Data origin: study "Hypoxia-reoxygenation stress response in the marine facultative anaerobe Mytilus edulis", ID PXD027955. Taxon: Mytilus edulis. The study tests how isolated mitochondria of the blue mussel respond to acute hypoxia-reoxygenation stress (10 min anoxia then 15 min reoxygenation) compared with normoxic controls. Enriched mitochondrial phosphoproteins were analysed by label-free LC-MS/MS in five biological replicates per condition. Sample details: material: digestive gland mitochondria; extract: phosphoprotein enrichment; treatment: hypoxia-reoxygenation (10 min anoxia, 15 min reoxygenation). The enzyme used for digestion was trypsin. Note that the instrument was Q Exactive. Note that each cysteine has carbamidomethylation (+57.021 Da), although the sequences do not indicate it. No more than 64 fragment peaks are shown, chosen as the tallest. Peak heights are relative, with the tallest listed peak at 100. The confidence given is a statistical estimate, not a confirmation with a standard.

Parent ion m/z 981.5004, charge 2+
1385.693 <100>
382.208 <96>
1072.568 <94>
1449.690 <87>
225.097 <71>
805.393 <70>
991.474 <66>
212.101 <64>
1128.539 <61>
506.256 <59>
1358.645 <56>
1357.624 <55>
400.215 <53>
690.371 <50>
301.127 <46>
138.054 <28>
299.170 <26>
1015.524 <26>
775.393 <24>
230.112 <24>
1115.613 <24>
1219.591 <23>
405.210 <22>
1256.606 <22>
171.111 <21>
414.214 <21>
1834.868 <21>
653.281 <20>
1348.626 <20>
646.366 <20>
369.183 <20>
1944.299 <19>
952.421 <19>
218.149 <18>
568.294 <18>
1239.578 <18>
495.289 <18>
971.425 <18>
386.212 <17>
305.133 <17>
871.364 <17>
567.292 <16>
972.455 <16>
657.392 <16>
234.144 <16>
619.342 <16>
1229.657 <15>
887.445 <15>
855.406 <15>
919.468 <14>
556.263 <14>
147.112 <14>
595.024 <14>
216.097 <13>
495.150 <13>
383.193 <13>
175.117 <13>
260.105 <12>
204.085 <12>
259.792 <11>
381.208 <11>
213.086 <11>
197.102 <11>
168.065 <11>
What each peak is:
ion	m/z
y14-CH4SO	1385.693
b4-H2O	382.208
y11	1072.568
y14	1449.690
y8	805.393
y5	506.256
b4	400.215
y7	690.371
b3	299.170
y10	1015.524
y12	1219.591
y4	405.210
b2	171.111
y13	1348.626
b5-H2O	495.289
y2	234.144
y6	619.342
y17-H2O++	887.445
y1	147.112
b4-NH3	383.193
Rank 1: AVQTITEM[Oxidation]GPIDALTGNSK (firm)
Theoretical neutral mass: 1960.9776 Da; Bond coverage: 15 of 18; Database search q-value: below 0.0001; Neutral mass: 1960.986 Da; Order not fixed by the main ion series: A1-V2, P10-I11, G16-N17